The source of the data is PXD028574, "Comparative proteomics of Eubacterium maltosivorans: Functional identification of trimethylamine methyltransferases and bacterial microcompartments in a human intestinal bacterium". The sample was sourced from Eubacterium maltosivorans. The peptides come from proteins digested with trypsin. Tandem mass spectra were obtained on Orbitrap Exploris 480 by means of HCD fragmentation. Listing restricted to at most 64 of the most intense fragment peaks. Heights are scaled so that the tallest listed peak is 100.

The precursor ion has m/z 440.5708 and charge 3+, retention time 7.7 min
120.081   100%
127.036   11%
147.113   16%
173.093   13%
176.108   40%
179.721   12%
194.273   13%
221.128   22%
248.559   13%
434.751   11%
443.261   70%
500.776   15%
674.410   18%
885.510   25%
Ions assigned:
imm. F: 120.081
y1: 147.113
internal-TA: 173.093
a2: 221.128
y8-NH3²⁺: 434.751
y8²⁺: 443.261
y9²⁺: 500.776
y6: 674.410
y8: 885.510
Peptide call: FTADPNAQKVTK
Conf.: 90%
Elemental formula: C58H94N16O19; Theoretical neutral mass: 1318.6881 Da; Error: +1.9 ppm; Backbone bonds with an ion: 4 of 11; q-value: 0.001; From protein: Dihydrofolate reductase (CPZ25_015160, A0A4P9CAI2); Protein positions: 131-142; Taxon: Eubacterium maltosivorans; Measured neutral mass: 1318.691 Da; Residues whose order the peaks leave open: F1-A3, P5-N6, A7-T11